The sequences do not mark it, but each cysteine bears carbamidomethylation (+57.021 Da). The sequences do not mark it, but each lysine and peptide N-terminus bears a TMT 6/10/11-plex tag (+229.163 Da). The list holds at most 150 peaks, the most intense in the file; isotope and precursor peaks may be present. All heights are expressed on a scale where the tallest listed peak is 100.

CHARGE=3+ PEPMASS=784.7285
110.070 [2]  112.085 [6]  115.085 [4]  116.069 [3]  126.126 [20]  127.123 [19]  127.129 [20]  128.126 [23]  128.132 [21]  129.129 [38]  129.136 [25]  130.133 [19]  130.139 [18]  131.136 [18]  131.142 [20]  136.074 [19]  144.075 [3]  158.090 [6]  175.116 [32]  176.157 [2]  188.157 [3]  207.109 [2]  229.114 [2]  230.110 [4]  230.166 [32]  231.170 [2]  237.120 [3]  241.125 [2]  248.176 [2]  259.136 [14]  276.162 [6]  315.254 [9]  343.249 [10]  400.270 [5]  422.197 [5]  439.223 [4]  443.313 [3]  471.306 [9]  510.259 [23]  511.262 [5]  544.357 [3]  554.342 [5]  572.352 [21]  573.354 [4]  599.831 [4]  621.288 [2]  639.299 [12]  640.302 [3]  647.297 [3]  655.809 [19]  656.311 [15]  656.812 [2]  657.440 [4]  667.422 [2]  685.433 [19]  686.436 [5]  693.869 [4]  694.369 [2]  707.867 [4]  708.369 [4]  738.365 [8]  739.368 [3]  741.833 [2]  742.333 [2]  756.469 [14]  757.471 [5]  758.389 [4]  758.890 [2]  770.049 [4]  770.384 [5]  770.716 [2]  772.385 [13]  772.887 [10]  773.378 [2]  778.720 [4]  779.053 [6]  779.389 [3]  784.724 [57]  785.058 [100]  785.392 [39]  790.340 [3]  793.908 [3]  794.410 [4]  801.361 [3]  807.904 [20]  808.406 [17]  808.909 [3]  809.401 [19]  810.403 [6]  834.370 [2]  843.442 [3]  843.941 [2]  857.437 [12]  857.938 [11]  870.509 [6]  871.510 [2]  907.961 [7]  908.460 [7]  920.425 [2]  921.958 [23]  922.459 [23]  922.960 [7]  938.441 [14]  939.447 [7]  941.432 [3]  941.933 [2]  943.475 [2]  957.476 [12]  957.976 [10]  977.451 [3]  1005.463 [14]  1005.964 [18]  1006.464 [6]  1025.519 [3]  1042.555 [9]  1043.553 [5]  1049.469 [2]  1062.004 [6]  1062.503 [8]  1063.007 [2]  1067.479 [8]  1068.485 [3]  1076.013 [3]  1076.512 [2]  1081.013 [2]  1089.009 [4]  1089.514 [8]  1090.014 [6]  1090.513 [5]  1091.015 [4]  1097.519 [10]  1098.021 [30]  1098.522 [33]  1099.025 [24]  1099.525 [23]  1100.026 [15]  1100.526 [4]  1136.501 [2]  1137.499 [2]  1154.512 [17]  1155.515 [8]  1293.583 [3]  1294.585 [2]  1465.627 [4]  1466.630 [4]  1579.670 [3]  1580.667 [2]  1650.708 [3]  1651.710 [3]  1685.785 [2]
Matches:
1. LGATLANGDRSEEAVEAYTR (confidence 99%)
Modified residues: only the fixed ones; Elemental formula: C96[13C]4H163N28[15N]O36; Calculated monoisotopic mass: 2351.1920 Da; Cleavages seen: 18 of 19; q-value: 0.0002; From protein: PEX5-related protein (Pex5l, Q8C437); Organism: Mus musculus; Neutral mass: 2351.164 Da; Stretches of unproven order: G8-D9
Annotation:
175.116: y(1)
276.162: y(2)
439.223: y(3)
510.259: y(4)
639.299: y(5)
738.365: y(6)
809.401: y(7)
938.441: y(8)
1067.479: y(9)
1154.512: y(10)
655.809: y(11)++
741.833: y(13)++
834.370: y(15)++
941.432: y(17)++
1005.463: y(19)++
343.249: b(1)
400.270: b(2)
471.306: b(3)
572.352: b(4)
685.433: b(5)
756.469: b(6)
870.509: b(7)
1042.555: b(9)
599.831: b(10)++
707.867: b(12)++
772.385: b(13)++
807.904: b(14)++
857.437: b(15)++
921.958: b(16)++
957.476: b(17)++
158.090: y(1)-NH3
259.136: y(2)-NH3
422.197: y(3)-NH3
621.288: y(5)-H2O
920.425: y(8)-H2O
1049.469: y(9)-H2O
1136.501: y(10)-H2O
1293.583: y(11)-NH3
647.297: y(11)-NH3++
1465.627: y(13)-NH3
1579.670: y(14)-NH3
790.340: y(14)-NH3++
1650.708: y(15)-NH3
554.342: b(4)-H2O
667.422: b(5)-H2O
315.254: a(1)
443.313: a(3)
544.357: a(4)
657.440: a(5)
778.720: p-H2O+++
779.053: p-NH3+++
784.724: p+++
229.114: int. VE
230.110: int. GAT
112.085: imm(R-NH3)
136.074: imm(Y)
230.166: intact tag
126.126: reporter ion
127.123: reporter ion
127.129: reporter ion
128.126: reporter ion
128.132: reporter ion
129.129: reporter ion
129.136: reporter ion
130.133: reporter ion
130.139: reporter ion
131.136: reporter ion
131.142: reporter ion
231.170: intact tag isotope
511.262: y(4) isotope
573.354: b(4) isotope
640.302: y(5) isotope
656.311: y(11)++ isotope
656.812: y(11)++ 2nd isotope
686.436: b(5) isotope
708.369: b(12)++ isotope
739.368: y(6) isotope
742.333: y(13)++ isotope
757.471: b(6) isotope
772.887: b(13)++ isotope
779.389: p-NH3+++ isotope
785.058: p+++ isotope
785.392: p+++ 2nd isotope
808.406: b(14)++ isotope
808.909: b(14)++ 2nd isotope
810.403: y(7) isotope
857.938: b(15)++ isotope
871.510: b(7) isotope
922.459: b(16)++ isotope
922.960: b(16)++ 2nd isotope
939.447: y(8) isotope
941.933: y(17)++ isotope
957.976: b(17)++ isotope
1005.964: y(19)++ isotope
1006.464: y(19)++ 2nd isotope
1043.553: b(9) isotope
1068.485: y(9) isotope
1137.499: y(10)-H2O isotope
1155.515: y(10) isotope
1294.585: y(11)-NH3 isotope
1466.630: y(13)-NH3 isotope
1580.667: y(14)-NH3 isotope
1651.710: y(15)-NH3 isotope

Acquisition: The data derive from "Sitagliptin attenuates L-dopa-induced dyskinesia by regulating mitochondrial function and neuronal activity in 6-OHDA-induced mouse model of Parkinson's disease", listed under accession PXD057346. Taxonomy: Mus musculus. Conditions of this sample: run type: fraction series; material: striatum; mixed conditions: vehicle + L-dopa and sitagliptin + L-dopa; fraction: fraction 11. The protease here was trypsin. The peptide ions were fragmented by HCD; the mass spectrometer was Orbitrap Exploris 240.